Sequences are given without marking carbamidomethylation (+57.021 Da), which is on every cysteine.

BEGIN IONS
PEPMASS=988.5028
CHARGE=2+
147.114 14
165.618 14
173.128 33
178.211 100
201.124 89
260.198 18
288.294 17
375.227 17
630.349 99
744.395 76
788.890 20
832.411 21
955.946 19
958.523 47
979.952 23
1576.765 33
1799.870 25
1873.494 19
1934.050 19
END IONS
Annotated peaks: y1 +K at 147.11; y2 +L at 260.20; y3 +D at 375.23; y6 +PSA at 630.35; y7 +N at 744.40; y9 +TI at 958.52; b2 +SL at 201.12; a2 at 173.13
Proposed sequence: SLLSPENYNTINPSADLK (fairly confident, 90%)
Theoretical neutral mass: 1974.9898 Da; Precursor error: +0.6 ppm; Intensity explained: 56%; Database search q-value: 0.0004; Protein's organism: Trichoplusia ni; Measured neutral mass: 1974.991 Da

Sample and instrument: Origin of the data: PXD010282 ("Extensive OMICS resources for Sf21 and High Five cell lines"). Species in the dataset: Spodoptera frugiperda and Trichoplusia ni. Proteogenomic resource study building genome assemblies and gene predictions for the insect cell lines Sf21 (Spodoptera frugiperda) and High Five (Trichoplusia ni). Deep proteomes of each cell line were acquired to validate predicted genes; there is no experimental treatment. Recorded for this sample: strain: High Five; material: cells; extract: tryptic peptides, high pH reversed-phase prefractionated; method: MaxQuant Andromeda peak list, HCD FTMS. Digestion protease: trypsin. Note that fragments of known charge are reported as if singly charged.